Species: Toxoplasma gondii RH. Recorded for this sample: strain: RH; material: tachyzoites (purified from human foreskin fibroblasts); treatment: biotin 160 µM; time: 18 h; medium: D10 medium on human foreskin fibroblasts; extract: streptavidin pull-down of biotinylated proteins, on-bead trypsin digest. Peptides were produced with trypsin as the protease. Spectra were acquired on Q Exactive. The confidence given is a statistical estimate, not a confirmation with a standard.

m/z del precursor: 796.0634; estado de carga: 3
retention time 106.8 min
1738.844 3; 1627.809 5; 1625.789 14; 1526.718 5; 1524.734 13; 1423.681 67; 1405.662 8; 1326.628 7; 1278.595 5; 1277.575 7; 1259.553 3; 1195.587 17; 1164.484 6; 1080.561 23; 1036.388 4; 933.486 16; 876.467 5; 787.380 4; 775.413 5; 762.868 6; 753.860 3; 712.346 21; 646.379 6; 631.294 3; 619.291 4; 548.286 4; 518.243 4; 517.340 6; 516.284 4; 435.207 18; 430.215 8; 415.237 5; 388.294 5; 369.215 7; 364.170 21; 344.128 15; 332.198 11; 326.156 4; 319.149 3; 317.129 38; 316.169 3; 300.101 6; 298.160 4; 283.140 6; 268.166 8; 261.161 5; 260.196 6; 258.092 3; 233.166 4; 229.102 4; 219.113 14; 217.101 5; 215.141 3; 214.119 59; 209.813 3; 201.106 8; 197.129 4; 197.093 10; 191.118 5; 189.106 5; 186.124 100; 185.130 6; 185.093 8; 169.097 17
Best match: NVCLFALTTPMDFGTEEEKLK
Estimated probability: 0.99
PTMs: none
Elemental formula: C106H168N24O34S2
Theoretical neutral mass: 2385.1596 Da
Share of listed intensity explained: 83%
Backbone bonds with an ion: 17 of 20
Fragment ions:
a2	186.124
y12	1423.681
b2	214.119
b3	317.129
y9	1080.561
int(CLF)	364.170
y12++	712.346
int(CLFA)	435.207
y10	1195.587
y8	933.486
int(PMD)	344.128
int(FA)	219.113
y14	1625.789
y13	1524.734
int(LFA)	332.198
b2-NH3	197.093
b4	430.215
int(PM-CO)	201.106
y12-H2O	1405.662
y11	1326.628
y5	646.379
y13++	762.868
int(AL)	185.130
y4	517.340
b3-NH3	300.101
y2	260.196
int(LF)	261.161
int(CL)	217.101
y3	388.294
int(FA-CO)	191.118
y6	775.413
y7	876.467
int(CL-CO)	189.106
int(LT-H2O)	197.129
int(LF-CO)	233.166
int(PM)	229.102
int(VCL)	316.169
y13-H2O++	753.860
y15	1738.844
int(LT)	215.141
b6-NH3	631.294